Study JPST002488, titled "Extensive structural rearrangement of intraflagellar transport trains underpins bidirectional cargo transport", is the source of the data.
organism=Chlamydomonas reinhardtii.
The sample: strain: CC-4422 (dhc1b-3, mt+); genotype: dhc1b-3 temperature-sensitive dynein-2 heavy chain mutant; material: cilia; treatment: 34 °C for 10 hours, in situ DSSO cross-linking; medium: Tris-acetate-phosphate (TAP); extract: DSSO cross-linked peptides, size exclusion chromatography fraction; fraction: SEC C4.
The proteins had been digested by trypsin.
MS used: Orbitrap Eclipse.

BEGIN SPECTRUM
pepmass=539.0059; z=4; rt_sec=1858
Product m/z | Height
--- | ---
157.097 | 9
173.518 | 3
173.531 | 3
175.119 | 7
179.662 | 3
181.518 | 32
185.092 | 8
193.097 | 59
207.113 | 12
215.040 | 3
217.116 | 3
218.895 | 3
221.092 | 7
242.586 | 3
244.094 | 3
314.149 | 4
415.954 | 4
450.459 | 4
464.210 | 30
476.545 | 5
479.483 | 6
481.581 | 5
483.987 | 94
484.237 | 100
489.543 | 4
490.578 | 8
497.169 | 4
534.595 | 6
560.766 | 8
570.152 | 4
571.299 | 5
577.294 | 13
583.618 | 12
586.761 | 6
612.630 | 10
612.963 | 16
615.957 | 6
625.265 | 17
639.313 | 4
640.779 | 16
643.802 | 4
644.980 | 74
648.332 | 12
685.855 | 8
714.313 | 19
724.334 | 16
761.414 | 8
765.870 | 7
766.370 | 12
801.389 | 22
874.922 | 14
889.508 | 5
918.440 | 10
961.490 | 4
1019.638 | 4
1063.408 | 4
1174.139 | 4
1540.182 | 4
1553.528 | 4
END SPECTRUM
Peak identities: y1+ +R = 175.119 | y4+ +SSD = 464.210 | y5+ +L = 577.294 | y6+ +A = 648.332 | y7+ +L = 761.414 | y8+ +K = 889.508 | y10++ +HD = 571.299 | y12++ +TQ = 685.855 | y13++ +C[Carbamidomethyl] = 765.870 | y14++ +A = 801.389 | y14+++ = 534.595 | y15++ +F = 874.922 | y15+++ = 583.618 | y16++ +S = 918.440 | y16+++ = 612.630 | y17+++ +P = 644.980 | y17++++ = 483.987 | b2+ +GY = 221.092 | a2+ = 193.097 | y17++++ M+1 = 484.237 | y16+++ M+1 = 612.963 | y13++ M+1 = 766.370
Peptide: GYPSFAC[Carbamidomethyl]TQHDKLALSSDR
Probability: 0.99
PTMs: carbamidomethylation on C7
Mass error: -2.9 ppm
Cleavages seen: 13 of 18
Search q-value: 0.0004
Observed mass: 2151.994 Da
Residues whose order the peaks leave open: G1-Y2, T8-Q9, H10-D11, S16-D18